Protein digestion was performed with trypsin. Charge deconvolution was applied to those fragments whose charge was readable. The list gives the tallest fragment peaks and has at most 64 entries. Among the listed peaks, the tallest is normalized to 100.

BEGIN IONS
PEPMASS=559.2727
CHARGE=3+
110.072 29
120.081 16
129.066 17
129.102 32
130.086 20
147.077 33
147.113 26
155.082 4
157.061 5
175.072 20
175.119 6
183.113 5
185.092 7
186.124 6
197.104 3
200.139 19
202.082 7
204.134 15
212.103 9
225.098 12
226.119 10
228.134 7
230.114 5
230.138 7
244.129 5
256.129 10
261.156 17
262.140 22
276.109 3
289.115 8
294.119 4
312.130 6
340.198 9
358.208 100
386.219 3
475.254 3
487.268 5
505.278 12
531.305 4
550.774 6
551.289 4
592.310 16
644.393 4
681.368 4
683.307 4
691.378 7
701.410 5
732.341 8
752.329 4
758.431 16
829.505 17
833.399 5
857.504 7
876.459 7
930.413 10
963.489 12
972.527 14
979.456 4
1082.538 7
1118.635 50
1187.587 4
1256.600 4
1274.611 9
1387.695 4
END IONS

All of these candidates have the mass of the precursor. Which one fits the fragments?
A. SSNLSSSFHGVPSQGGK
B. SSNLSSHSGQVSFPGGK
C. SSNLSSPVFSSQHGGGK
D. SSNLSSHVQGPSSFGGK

B, SSNLSSHSGQVSFPGGK. The matched b and y ions number 9 for A, 15 for B, 9 for C and 10 for D.

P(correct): 0.99
Marked peaks: 147.113: y1+, 204.134: y2+, 261.156: y3+, 358.208: y4+, 505.278: y5+, 592.310: y6+, 691.378: y7+, 876.459: y9+, 963.489: y10+, 550.774: y11++, 1187.587: y12+, 1274.611: y13+, 1387.695: y14+, 175.072: b2+, 289.115: b3+, 129.102: y1-H2O+, 130.086: y1-NH3+, 186.124: y2-H2O+, 244.129: y3-NH3+, 340.198: y4-H2O+, 1082.538: y11-H2O+, 1256.600: y13-H2O+, 157.061: b2-H2O+, 147.077: a2+, 155.082: int PG, 197.104: int SH-CO, 200.139: int NL-CO, 202.082: int SN, 212.103: int PGG, 225.098: int SH, 228.134: int NL, 294.119: int SSH-H2O, 312.130: int SSH, 110.072: immonium H, 120.081: immonium F